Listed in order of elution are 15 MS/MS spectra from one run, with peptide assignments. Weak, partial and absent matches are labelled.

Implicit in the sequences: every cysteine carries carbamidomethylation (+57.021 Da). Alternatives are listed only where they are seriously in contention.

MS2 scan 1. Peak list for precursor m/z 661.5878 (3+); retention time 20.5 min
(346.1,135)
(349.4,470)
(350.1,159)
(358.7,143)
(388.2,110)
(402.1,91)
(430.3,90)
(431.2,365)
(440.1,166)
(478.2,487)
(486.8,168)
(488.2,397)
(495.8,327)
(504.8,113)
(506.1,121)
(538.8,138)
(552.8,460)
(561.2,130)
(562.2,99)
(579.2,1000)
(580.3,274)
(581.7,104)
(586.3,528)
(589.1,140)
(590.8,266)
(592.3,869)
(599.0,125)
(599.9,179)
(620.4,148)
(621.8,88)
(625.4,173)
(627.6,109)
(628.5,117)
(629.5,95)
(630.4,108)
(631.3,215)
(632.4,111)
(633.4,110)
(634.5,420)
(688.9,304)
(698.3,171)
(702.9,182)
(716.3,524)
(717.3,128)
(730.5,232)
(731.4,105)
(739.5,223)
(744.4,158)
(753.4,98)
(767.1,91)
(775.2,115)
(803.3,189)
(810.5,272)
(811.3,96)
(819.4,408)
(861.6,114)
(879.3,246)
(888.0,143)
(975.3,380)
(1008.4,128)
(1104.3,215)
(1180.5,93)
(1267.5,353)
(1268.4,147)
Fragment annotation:
b3	346.1
y6²⁺	358.7
b6²⁺	402.1
y11³⁺ or y7²⁺	440.1
y4	478.2
b8²⁺	488.2
y8²⁺	504.8
b4	506.1
b9²⁺	552.8
y5-H2O	561.2
y5	579.2
y5 isotope	580.3
y10²⁺	590.8
y14³⁺	592.3
b10-H2O²⁺	625.4
b10²⁺	634.5
y6-H2O	698.3
b11²⁺	702.9
y6	716.3
y6 isotope	717.3
y12²⁺	739.5
b12-H2O²⁺	744.4
b12²⁺	753.4
b6	803.3
y13²⁺	819.4
b14²⁺	861.6
y7	879.3
y14²⁺	888.0
b8	975.3
y8	1008.4
b9	1104.3
y10	1180.5
b10	1267.5
b10 isotope	1268.4
Top candidate: [Gln->pyro-Glu]-QPHCCHGDEYHTESSR
Est. probability: 0.99
Calculated monoisotopic mass: 1981.7432 Da; Share of listed intensity explained: 63%; Bonds covered: 10 of 15; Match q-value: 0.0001

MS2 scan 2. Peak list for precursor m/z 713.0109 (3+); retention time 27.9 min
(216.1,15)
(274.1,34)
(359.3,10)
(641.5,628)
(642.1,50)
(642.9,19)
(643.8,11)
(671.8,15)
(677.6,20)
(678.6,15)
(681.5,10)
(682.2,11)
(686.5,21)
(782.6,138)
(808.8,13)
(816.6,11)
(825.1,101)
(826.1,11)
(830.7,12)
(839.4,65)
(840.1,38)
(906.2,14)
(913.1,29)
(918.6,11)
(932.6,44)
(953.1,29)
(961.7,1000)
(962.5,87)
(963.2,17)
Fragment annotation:
y2	274.1
y14²⁺	782.6
y16²⁺	913.1
b17²⁺	932.6
y17²⁺	961.7
Top candidate: SQPFNPDAAQANKNHQDVR
Est. probability: 0.90
Calculated monoisotopic mass: 2136.0097 Da; Share of listed intensity explained: 50%; Bonds covered: 4 of 18; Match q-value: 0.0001

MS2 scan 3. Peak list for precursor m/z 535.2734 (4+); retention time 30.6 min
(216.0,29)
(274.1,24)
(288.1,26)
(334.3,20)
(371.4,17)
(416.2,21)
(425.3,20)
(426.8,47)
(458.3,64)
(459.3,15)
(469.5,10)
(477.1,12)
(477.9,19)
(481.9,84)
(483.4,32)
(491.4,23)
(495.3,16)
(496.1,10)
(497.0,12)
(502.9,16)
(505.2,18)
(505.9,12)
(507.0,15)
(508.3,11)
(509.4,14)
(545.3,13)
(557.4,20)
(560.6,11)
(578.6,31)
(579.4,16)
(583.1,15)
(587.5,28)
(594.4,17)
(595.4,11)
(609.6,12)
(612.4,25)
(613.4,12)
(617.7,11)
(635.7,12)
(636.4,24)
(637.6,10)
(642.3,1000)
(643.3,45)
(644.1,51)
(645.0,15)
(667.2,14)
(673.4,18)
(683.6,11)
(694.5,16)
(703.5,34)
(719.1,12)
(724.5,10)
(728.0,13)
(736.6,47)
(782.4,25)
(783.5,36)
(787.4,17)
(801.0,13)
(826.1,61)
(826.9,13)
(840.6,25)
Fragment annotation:
b2	288.1
y3	416.2
b7²⁺	426.8
y7²⁺	458.3
y9²⁺	587.5
b10²⁺	612.4
y10²⁺	644.1
y12²⁺	736.6
Top candidate: MRHLEGQLEEKNQELQR
Est. probability: 0.99
Calculated monoisotopic mass: 2137.0698 Da; Share of listed intensity explained: 13%; Bonds covered: 6 of 16; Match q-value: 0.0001

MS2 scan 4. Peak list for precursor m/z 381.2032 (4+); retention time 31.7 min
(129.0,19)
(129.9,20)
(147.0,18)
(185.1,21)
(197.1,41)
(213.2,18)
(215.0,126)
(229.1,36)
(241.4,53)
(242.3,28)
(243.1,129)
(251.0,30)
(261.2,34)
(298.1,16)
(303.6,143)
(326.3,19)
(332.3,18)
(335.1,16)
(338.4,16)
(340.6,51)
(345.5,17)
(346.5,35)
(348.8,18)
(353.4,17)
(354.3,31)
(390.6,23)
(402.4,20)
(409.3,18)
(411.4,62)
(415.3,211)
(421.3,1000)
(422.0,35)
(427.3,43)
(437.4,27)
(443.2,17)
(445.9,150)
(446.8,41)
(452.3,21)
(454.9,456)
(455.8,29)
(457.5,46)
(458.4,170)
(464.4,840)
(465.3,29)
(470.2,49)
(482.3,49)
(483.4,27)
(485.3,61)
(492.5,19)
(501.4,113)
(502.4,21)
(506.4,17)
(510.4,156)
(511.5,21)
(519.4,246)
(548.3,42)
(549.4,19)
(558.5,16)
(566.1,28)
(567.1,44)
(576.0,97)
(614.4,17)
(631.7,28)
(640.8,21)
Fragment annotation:
a2	215.0
b2 or y2-H2O	243.1
y2	261.2
y7³⁺	303.6
b10³⁺	421.3
y7-H2O²⁺	445.9
y7²⁺	454.9
y11-H2O³⁺	464.4
b4	485.3
y8-H2O²⁺	510.4
y8²⁺	519.4
y9²⁺	576.0
Top candidate: LEEIESFRKENK
Est. probability: 0.99
Calculated monoisotopic mass: 1520.7835 Da; Share of listed intensity explained: 65%; Bonds covered: 4 of 11; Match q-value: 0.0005

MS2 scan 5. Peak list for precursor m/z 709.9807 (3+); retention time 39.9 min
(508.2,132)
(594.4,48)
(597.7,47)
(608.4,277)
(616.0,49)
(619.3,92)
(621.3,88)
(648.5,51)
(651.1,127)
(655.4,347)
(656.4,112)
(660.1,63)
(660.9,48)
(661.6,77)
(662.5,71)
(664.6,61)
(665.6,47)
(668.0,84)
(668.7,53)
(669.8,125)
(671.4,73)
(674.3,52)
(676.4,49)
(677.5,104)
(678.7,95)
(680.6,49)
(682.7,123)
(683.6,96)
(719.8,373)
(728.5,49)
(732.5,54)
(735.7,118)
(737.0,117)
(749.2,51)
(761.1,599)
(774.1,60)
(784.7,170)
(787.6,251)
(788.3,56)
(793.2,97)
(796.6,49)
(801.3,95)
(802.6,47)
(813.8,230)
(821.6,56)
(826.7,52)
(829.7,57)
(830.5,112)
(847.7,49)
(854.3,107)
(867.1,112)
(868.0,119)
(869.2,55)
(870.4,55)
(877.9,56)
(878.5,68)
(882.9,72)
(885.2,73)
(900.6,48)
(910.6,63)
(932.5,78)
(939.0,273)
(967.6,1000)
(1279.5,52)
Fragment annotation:
y9²⁺	608.4
y5	655.4
y11²⁺	737.0
y12-H2O²⁺ or b8	784.7
y13²⁺	867.1
b15²⁺	900.6
y14²⁺	910.6
y15²⁺	939.0
y16²⁺	967.6
Top candidate: GHGGSFIQECREDYYPGR
Est. probability: 0.99
Calculated monoisotopic mass: 2126.9228 Da; Share of listed intensity explained: 32%; Bonds covered: 8 of 17; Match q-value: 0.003

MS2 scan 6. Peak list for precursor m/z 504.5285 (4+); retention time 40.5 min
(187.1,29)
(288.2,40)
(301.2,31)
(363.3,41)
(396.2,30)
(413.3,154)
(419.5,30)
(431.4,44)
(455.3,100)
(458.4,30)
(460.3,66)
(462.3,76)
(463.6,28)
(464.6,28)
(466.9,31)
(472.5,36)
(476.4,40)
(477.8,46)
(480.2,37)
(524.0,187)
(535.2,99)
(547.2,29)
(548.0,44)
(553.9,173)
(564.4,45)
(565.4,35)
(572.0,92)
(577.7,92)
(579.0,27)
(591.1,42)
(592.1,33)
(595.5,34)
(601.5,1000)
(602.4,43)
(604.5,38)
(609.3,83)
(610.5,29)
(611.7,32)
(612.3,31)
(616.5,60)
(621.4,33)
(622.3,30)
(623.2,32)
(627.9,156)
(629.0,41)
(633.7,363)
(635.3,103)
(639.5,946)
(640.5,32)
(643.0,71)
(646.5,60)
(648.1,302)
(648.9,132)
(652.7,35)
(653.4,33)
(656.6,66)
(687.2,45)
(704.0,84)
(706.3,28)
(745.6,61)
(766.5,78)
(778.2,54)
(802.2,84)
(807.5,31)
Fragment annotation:
b4	413.3
y9²⁺	524.0
y14³⁺	535.2
b11²⁺ or y15³⁺	577.7
y16³⁺	601.5
y5	616.5
y17³⁺	639.5
y14²⁺	802.2
Top candidate: VNAQIGKEEPSFVNINKK
Est. probability: 0.99
Calculated monoisotopic mass: 2014.0847 Da; Share of listed intensity explained: 43%; Bonds covered: 5 of 17; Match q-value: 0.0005

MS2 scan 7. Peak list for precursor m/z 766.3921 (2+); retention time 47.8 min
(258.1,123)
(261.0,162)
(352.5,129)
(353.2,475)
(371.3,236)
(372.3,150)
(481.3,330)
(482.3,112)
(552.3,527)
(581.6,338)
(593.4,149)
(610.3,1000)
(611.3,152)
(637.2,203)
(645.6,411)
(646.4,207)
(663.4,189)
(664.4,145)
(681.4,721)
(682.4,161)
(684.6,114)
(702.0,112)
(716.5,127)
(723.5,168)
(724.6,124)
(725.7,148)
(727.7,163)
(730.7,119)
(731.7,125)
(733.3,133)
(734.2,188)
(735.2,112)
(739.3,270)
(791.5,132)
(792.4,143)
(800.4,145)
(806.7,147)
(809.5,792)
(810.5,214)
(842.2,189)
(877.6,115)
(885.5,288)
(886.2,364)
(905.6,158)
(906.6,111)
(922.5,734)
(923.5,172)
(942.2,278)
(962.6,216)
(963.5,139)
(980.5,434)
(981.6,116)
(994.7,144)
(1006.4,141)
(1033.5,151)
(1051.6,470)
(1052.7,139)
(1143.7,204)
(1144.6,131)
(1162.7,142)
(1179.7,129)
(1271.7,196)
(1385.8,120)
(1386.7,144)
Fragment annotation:
b3	353.2
y3-H2O	371.3
b4	481.3
b4 isotope	482.3
y4	552.3
b5-NH3	593.4
b5	610.3
b5 isotope	611.3
y5	681.4
y5 isotope	682.4
b6	723.5
y6-H2O	791.5
y6-NH3	792.4
y6	809.5
y6 isotope	810.5
y7	922.5
y7 isotope	923.5
b8-H2O	962.6
b8	980.5
b8 isotope	981.6
y8-H2O	1033.5
y8	1051.6
y8 isotope	1052.7
b9	1143.7
b9 isotope	1144.6
y9-NH3	1162.7
y9	1179.7
b10	1271.7
b11	1385.8
Top candidate: [Gln->pyro-Glu]-QLQQELKEYQNK
Est. probability: 0.99
Calculated monoisotopic mass: 1530.7678 Da; Share of listed intensity explained: 58%; Bonds covered: 9 of 11; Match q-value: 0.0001

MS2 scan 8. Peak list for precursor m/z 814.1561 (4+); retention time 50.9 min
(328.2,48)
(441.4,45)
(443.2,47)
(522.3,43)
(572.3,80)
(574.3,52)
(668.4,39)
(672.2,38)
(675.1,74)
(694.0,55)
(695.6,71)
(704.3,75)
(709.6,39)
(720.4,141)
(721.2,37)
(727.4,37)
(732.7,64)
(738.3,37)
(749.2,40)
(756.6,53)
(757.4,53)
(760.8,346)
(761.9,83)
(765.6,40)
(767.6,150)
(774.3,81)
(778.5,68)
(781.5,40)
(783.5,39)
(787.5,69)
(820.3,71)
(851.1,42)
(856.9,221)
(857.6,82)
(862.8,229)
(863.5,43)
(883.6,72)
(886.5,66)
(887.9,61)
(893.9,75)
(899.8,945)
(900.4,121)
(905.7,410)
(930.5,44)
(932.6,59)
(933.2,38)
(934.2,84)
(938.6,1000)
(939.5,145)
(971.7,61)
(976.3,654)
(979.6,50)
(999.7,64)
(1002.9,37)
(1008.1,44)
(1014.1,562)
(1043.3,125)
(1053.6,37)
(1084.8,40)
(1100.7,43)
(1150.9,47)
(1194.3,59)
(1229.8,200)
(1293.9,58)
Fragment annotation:
b4	441.4
y4	443.2
y10²⁺	572.3
b6	668.4
y7	757.4
y20³⁺	767.6
b7-H2O	778.5
y23-H2O³⁺	856.9
y23³⁺	862.8
y15²⁺	883.6
y8	886.5
b24³⁺	900.4
y24³⁺	905.7
y16²⁺	934.2
y25³⁺	938.6
y26³⁺	976.3
y17²⁺	999.7
y27³⁺	1014.1
y18²⁺	1043.3
y21²⁺	1194.3
y22²⁺	1229.8
y23²⁺	1293.9
Top candidate: TLLLVQQASSQSMTYSEKDEKENSLPNGR
Est. probability: 0.99
Calculated monoisotopic mass: 3252.5932 Da; Share of listed intensity explained: 55%; Bonds covered: 17 of 28; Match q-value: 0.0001

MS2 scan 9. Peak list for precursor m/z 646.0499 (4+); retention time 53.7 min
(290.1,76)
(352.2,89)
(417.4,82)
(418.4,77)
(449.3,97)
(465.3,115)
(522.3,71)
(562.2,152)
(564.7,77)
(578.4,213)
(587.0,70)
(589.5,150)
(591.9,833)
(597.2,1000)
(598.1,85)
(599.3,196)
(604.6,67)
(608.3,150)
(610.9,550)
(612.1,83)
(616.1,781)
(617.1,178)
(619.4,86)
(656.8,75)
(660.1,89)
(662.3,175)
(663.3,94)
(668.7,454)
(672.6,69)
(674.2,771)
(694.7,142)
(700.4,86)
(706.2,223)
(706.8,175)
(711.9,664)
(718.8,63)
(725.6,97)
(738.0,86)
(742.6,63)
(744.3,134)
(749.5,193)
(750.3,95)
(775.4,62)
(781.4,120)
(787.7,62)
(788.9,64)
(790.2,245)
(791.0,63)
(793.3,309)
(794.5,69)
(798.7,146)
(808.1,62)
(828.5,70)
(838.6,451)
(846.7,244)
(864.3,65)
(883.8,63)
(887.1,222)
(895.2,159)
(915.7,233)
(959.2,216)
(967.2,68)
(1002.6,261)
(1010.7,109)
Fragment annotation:
y2	290.1
b3	352.2
b4	465.3
b5 or y10²⁺	578.4
y15³⁺	591.9
y16³⁺	610.9
y11²⁺	660.1
y18³⁺	668.7
y12²⁺	725.6
y20³⁺	744.3
y13²⁺ or y7	790.2
y21³⁺	793.3
y14²⁺	838.6
y15²⁺	887.1
y16²⁺	915.7
y17²⁺	959.2
y18²⁺	1002.6
Top candidate: GM[Oxidation]FLISSGPPEMYEVHAASRDDR
Est. probability: 0.55
Lower-ranked matches: GMFLISSGPPEM[Oxidation]YEVHAASRDDR - 0.40

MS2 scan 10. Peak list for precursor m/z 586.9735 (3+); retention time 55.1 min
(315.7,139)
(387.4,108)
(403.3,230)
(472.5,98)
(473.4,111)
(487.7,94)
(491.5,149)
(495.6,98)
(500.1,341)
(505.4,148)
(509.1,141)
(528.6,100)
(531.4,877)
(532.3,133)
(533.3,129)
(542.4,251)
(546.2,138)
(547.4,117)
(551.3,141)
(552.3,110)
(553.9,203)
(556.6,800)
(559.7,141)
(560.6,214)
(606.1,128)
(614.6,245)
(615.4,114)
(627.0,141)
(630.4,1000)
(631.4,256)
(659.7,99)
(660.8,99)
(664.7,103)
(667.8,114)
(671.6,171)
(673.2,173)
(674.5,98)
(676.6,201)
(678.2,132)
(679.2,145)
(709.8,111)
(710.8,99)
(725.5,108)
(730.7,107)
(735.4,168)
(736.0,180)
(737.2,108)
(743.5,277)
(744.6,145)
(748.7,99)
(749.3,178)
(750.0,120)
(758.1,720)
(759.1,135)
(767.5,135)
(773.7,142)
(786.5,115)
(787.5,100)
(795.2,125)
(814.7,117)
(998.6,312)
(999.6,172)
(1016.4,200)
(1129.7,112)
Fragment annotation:
y3	403.3
b9-H2O²⁺ or y9-H2O²⁺	500.1
y9²⁺ or b9²⁺	509.1
y4	531.4
y4 isotope	532.3
b10-H2O²⁺	556.6
y5	630.4
y5 isotope	631.4
b12²⁺	679.2
y6-H2O or b6-H2O	725.5
b13²⁺	735.4
y6	743.5
y6 isotope	744.6
y13-H2O²⁺	758.1
b9-H2O or y9-H2O	998.6
b9	1016.4
b10	1129.7
Top candidate: ILCQVEDGTIVQLDR
Est. probability: 0.99
Calculated monoisotopic mass: 1757.8982 Da; Share of listed intensity explained: 48%; Bonds covered: 5 of 14; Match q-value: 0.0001

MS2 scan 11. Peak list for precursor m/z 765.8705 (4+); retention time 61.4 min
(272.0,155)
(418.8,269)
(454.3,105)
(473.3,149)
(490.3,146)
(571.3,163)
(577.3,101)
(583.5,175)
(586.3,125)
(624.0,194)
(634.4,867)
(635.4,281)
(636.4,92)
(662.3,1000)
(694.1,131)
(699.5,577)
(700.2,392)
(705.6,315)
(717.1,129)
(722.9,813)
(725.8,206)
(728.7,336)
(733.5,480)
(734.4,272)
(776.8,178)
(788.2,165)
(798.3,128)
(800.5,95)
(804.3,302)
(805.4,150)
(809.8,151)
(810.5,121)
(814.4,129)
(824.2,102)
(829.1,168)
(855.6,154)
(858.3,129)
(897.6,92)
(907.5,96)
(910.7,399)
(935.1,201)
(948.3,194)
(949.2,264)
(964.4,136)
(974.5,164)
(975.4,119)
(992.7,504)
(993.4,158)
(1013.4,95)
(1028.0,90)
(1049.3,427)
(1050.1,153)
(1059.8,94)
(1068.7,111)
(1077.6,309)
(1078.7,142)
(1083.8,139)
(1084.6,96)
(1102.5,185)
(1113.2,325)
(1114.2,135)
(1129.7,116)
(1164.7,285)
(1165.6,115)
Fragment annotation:
b7²⁺	418.8
b8²⁺	454.3
b4	473.3
y4	490.3
y5	577.3
b10²⁺	583.5
b5	586.3
y6	634.4
y6 isotope	635.4
b17³⁺	662.3
b6	699.5
y7	733.5
y7 isotope	734.4
y14²⁺	798.3
y15²⁺	855.6
b8	907.5
b16²⁺	935.1
y9	964.4
b17²⁺	992.7
b18²⁺	1049.3
y10	1077.6
y10 isotope	1078.7
y20²⁺	1113.2
b20²⁺	1164.7
Top candidate: SRNDLIHAEEGEDRFVDLCAVGSPFAR
Est. probability: 0.99
Calculated monoisotopic mass: 3059.4519 Da; Share of listed intensity explained: 50%; Bonds covered: 15 of 26; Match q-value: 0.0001; Source protein: Voltage-dependent N-type calcium channel subunit alpha-1B (Cacna1b, O55017); Organism: Mus musculus

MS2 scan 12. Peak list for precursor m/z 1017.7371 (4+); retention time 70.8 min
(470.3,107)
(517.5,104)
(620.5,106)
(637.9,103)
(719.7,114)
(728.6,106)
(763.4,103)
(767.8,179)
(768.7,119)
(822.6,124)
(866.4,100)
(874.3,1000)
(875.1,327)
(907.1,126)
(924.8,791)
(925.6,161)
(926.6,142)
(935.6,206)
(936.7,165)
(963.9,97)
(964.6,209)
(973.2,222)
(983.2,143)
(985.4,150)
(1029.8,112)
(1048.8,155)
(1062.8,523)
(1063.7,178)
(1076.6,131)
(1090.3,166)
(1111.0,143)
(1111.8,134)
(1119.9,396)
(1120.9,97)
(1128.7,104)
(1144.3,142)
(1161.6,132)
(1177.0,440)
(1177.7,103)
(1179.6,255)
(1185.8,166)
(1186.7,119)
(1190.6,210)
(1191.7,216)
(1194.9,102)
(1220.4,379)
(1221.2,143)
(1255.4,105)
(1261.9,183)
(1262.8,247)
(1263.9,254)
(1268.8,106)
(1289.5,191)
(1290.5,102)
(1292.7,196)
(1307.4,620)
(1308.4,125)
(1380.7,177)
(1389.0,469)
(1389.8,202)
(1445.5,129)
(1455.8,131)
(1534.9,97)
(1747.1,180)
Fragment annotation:
b4-H2O	470.3
y5	620.5
b13²⁺	728.6
y7	822.6
y15²⁺	874.3
y16²⁺	924.8
y8	935.6
b18-H2O²⁺ or y25³⁺	963.9
b18²⁺	973.2
b19²⁺	1029.8
y9	1048.8
y18²⁺	1062.8
y19²⁺	1119.9
b21²⁺ or b11-H2O	1161.6
y20²⁺	1177.0
b11	1179.6
y10	1185.8
y10 isotope	1186.7
y21²⁺	1220.4
y34³⁺	1261.9
y22²⁺	1263.9
b12	1292.7
y23²⁺	1307.4
y24²⁺	1389.0
y25²⁺	1445.5
b13	1455.8
y13	1534.9
y15	1747.1
Top candidate: ERSDFGGSNTQLYSSSNNLYTPDYSVHILSDVQFVK
Est. probability: 0.99
Calculated monoisotopic mass: 4066.9185 Da; Share of listed intensity explained: 59%; Bonds covered: 18 of 35; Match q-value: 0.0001; Source protein: Metal transporter CNNM1 (Cnnm1, Q0GA42); Organism: Mus musculus

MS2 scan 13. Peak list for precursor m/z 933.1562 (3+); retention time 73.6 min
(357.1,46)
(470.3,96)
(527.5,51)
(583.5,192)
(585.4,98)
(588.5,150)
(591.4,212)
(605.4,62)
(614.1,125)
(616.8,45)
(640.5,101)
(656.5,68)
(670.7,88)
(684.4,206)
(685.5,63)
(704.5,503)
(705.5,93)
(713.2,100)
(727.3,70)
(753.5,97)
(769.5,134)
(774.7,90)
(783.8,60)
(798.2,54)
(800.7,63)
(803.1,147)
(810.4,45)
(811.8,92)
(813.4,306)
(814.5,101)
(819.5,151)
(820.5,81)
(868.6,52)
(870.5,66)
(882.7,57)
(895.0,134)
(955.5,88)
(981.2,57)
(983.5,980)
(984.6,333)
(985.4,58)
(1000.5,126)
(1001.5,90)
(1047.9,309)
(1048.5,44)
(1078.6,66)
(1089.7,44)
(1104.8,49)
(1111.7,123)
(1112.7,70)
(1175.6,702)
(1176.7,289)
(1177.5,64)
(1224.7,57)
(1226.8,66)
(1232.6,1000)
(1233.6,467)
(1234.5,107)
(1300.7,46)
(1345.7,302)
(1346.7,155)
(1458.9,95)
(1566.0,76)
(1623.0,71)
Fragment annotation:
b5	585.4
y10²⁺	588.5
y5	591.4
b11²⁺	614.1
y11²⁺	616.8
b12²⁺	670.7
b6	684.4
b6 isotope	685.5
y6	704.5
y6 isotope	705.5
b15-H2O²⁺	803.1
b7	813.4
b7 isotope	814.5
y7	819.5
y7 isotope	820.5
b8	870.5
y24³⁺	895.0
a9 or y17-H2O²⁺	955.5
b18-H2O²⁺	981.2
b9	983.5
b9 isotope	984.6
b19²⁺	1047.9
y19-H2O²⁺	1048.5
y9	1078.6
b10	1111.7
b10 isotope	1112.7
y10	1175.6
y10 isotope	1176.7
b11	1226.8
y11	1232.6
y11 isotope	1233.6
y12	1345.7
y12 isotope	1346.7
y13	1458.9
b14	1566.0
b15	1623.0
Top candidate: DALREVEGLKDLLLGPCVDLPMTSR
Est. probability: 0.99
Calculated monoisotopic mass: 2796.4514 Da; Share of listed intensity explained: 78%; Bonds covered: 16 of 24; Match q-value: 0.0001; Source protein: Rho guanine nucleotide exchange factor 2 (Arhgef2, Q60875); Organism: Mus musculus

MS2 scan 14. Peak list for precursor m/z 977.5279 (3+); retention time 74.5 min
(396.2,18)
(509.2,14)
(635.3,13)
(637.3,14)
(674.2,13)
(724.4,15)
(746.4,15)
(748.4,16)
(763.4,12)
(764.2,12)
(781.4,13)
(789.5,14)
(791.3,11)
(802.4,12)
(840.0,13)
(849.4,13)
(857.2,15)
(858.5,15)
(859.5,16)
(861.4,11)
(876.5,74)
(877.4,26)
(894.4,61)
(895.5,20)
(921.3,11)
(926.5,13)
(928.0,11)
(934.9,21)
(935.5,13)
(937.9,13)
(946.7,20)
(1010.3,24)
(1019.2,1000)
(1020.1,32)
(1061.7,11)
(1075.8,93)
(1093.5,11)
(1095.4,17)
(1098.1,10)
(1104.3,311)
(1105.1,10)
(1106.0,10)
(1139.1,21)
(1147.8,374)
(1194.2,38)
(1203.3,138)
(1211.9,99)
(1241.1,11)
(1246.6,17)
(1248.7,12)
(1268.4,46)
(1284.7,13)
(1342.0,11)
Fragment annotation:
b8	894.4
b8 isotope	895.5
y17²⁺	934.9
y19-H2O²⁺	1010.3
y19²⁺	1019.2
y20²⁺	1075.8
y21²⁺	1104.3
y22²⁺	1147.8
y23²⁺	1211.9
y24²⁺	1268.4
Top candidate: TFFLQSGLPAPVLAEIWALSDLNKDGK
Est. probability: 0.90
Calculated monoisotopic mass: 2929.5589 Da; Share of listed intensity explained: 71%; Bonds covered: 7 of 26; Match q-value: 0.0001

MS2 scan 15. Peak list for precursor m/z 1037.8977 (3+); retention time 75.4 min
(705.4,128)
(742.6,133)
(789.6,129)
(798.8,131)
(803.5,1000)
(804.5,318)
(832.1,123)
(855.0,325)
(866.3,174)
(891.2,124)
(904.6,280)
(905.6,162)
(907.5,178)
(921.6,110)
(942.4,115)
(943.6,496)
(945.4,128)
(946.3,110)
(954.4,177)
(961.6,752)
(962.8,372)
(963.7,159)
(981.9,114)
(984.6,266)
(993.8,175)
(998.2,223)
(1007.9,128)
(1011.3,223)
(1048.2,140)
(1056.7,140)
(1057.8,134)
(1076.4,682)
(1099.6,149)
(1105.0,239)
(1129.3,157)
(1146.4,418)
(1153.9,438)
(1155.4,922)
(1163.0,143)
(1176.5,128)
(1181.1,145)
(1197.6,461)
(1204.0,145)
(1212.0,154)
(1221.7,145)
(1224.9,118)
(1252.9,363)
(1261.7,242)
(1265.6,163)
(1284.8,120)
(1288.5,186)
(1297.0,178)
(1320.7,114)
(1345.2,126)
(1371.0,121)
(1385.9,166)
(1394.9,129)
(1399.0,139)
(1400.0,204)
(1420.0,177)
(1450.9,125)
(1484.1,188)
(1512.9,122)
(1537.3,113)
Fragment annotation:
b14²⁺	798.8
y7	803.5
y7 isotope	804.5
b15²⁺	855.0
y8	904.6
y8 isotope	905.6
y9	961.6
y18²⁺	993.8
y10-H2O	1056.7
b19²⁺	1076.4
b20²⁺	1105.0
b21-H2O²⁺	1146.4
b21²⁺	1155.4
y21²⁺	1163.0
b22²⁺	1204.0
Top candidate: ILFQAQSPIQQLDLITDLLGTPSLEAMR
Est. probability: 0.60

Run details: The study covers Mus musculus and Rattus norvegicus. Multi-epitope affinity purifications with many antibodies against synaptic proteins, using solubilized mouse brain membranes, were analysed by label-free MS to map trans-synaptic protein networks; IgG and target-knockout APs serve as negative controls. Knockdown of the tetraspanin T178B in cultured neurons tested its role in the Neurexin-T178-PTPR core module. Sample conditions: material: brain membrane fraction; genotype: NRX3 knockout; treatment: affinity purification with anti-NRX3; method: Orbitrap Elite, CID top10. The digestion used trypsin. How were the ions fragmented? By CID. Fragments were measured at unit resolution, so match them within 0.5 m/z.